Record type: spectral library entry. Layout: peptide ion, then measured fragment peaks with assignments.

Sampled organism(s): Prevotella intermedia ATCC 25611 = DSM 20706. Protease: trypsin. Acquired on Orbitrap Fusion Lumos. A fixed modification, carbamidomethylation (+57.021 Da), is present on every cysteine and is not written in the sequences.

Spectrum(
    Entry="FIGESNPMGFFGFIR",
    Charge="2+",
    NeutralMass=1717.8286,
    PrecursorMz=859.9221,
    mz=[1071.545, 233.165, 1458.684, 843.453, 1272.621, 120.081, 1185.588, 261.160, 974.493, 639.362, 318.182, 175.119, 492.294, 786.431, 187.071, 536.277, 1054.523, 274.104, 288.203, 1401.663, 370.136, 313.155, 202.082, 300.156, 1441.664, 603.279, 159.076, 419.230, 201.106, 286.122, 585.268, 1440.674, 447.225, 405.196, 256.093, 576.274, 217.097, 388.147, 399.203, 1053.535, 1168.565, 229.101, 1254.609, 433.191, 352.166, 613.263, 501.234, 435.272, 784.349, 622.338, 826.429, 271.177, 417.214, 516.247, 384.193, 427.198, 314.114, 171.113, 331.141, 535.218, 259.181, 897.431, 528.259, 580.260],
    intensity=[100, 47, 32, 31, 27, 23, 17, 14, 14, 13, 10, 9, 9, 9, 7, 5, 5, 5, 4, 4, 3, 3, 3, 3, 3, 3, 3, 3, 3, 2, 2, 2, 2, 2, 2, 2, 2, 2, 2, 2, 2, 2, 2, 2, 2, 2, 2, 2, 2, 2, 1, 1, 1, 1, 1, 1, 1, 1, 1, 1, 1, 1, 1, 1],
    ion=["y9", "a2", "y13", "y7", "y11", "immonium F", "y10", "b2", "y8", "y5", "b3", "y1", "y4", "y6", "internal GE", "y9++", "y9-NH3", "internal GES", "y2", "y12", "", "", "internal SN", "internal IGE", "y13-NH3", "", "internal GE-CO", "a4", "internal PM-CO", "internal PMG", "", "y13-H2O", "b4", "", "internal GES-H2O", "", "", "internal GESN", "", "", "y10-NH3", "internal PM", "y11-H2O", "internal PMGF", "internal GFF", "", "", "y3", "", "y5-NH3", "y7-NH3", "y2-NH3", "", "b5-H2O", "", "", "", "internal IG", "", "", "", "", "", "internal PMGFF"]
)
P(correct): 0.99

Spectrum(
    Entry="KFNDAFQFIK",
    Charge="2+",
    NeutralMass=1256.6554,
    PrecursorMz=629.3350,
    mz=[129.102, 180.102, 147.113, 1129.570, 982.500, 120.081, 935.438, 999.445, 215.139, 917.478, 851.407, 260.197, 788.435, 243.134, 749.359, 813.358, 998.472, 634.332, 698.331, 407.266, 261.127, 130.086, 753.431, 1016.546, 620.824, 933.423, 723.346, 868.458, 860.453, 436.198, 231.149, 331.198, 159.092, 197.129, 682.393, 535.325, 701.403, 276.171, 448.184, 576.280, 276.135, 834.383, 997.421, 556.347, 372.201, 535.267, 371.176, 229.118, 505.242, 245.132, 981.449, 101.107, 324.192, 631.368, 930.476, 1111.558, 301.115, 169.134, 899.470, 225.124, 471.269, 258.161, 201.124, 101.071],
    intensity=[100, 67, 46, 45, 44, 44, 42, 33, 30, 30, 28, 27, 27, 26, 25, 24, 23, 23, 22, 20, 19, 19, 18, 18, 17, 16, 16, 14, 14, 13, 13, 13, 12, 12, 11, 11, 10, 10, 10, 10, 10, 10, 10, 9, 9, 9, 8, 8, 8, 8, 8, 8, 7, 7, 7, 7, 7, 7, 6, 6, 6, 6, 6, 6],
    ion=["y1-H2O", "", "y1", "y9", "y8", "immonium F", "", "", "", "", "b7", "y2", "", "", "", "", "b8", "", "", "y3", "", "y1-NH3", "y6", "", "parent-NH3++", "", "b6", "y7", "", "", "", "", "", "", "y5", "y4", "", "b2", "internal FNDA", "b5", "", "b7-NH3", "", "", "b3-H2O", "", "", "", "b4", "", "b8-NH3", "a1", "", "", "", "b9", "internal NDA", "", "", "", "", "b2-H2O", "", "immonium Q"]
)
P(correct): 0.99

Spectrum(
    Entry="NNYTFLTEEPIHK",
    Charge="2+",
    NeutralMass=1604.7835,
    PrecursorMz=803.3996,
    mz=[229.093, 494.309, 1214.641, 1113.594, 853.442, 966.526, 392.157, 284.172, 212.067, 136.076, 1377.703, 266.161, 458.167, 184.072, 752.393, 475.194, 375.130, 623.352, 476.179, 605.340, 493.205, 178.245, 201.098, 348.203, 622.262, 1196.632, 110.071, 707.336, 120.081, 147.113, 734.383, 948.513, 195.040, 361.151, 835.433, 605.235, 265.119, 570.276, 1068.529, 476.299, 366.214, 156.077, 441.142, 250.119, 394.177, 237.124, 344.125, 477.246, 966.418, 820.419, 448.183, 736.333, 392.185, 347.136, 588.209, 1095.585, 577.243, 389.147, 374.146, 1359.681, 539.266, 129.102, 221.129, 459.151],
    intensity=[100, 88, 78, 75, 75, 64, 57, 39, 34, 29, 26, 24, 24, 23, 22, 21, 19, 18, 16, 16, 16, 15, 14, 12, 12, 11, 11, 10, 9, 9, 9, 8, 8, 8, 8, 8, 7, 7, 7, 6, 6, 6, 6, 6, 6, 5, 5, 5, 5, 5, 5, 5, 5, 5, 5, 4, 4, 4, 4, 4, 4, 4, 4, 4],
    ion=["b2", "y4", "y10", "y9", "y7", "y8", "b3", "y2", "b2-NH3", "immonium Y", "y11", "y2-H2O", "", "", "y6", "b4-H2O", "b3-NH3", "y5", "b4-NH3", "y5-H2O", "b4", "", "a2", "internal PIH", "b5-H2O", "y10-H2O", "immonium H", "", "immonium F", "y1", "y6-H2O", "y8-H2O", "", "", "y7-H2O", "", "internal YT", "", "", "y4-H2O", "", "", "", "", "", "internal YT-CO", "", "internal EPIH", "b8-NH3", "", "", "b6-NH3", "", "", "", "y9-H2O", "", "", "b3-H2O", "", "", "y1-H2O", "", ""]
)
P(correct): 0.99